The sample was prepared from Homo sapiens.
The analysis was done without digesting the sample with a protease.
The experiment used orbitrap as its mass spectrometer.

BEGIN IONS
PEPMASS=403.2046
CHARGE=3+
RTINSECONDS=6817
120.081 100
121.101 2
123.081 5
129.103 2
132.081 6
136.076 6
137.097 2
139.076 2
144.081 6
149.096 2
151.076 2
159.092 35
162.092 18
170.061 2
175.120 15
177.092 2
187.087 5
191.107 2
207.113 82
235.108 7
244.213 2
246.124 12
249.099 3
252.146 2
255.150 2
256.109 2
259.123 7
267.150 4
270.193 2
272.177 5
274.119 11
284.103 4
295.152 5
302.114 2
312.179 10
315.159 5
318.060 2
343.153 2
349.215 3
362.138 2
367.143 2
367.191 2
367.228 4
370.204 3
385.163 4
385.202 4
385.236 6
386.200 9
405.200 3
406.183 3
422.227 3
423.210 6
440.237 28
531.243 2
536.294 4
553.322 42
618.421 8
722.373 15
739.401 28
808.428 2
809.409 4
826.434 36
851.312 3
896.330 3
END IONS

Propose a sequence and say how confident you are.
SFFSWIQHR
ID confidence: 99%

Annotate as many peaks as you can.
| m/z | ion |
|---|---|
| 175.120 | y1 |
| 312.179 | y2 |
| 440.237 | y3 |
| 553.322 | y4 |
| 739.401 | y5 |
| 370.204 | y5^2 |
| 826.434 | y6 |
| 235.108 | b2 |
| 295.152 | y2-NH3 |
| 422.227 | y3-H2O |
| 423.210 | y3-NH3 |
| 536.294 | y4-NH3 |
| 722.373 | y5-NH3 |
| 808.428 | y6-H2O |
| 809.409 | y6-NH3 |
| 207.113 | a2 |
| 246.124 | int(SW-CO) |
| 256.109 | int(SW-H2O) |
| 274.119 | int(SW) |
| 120.081 | imm F |
| 159.092 | imm W |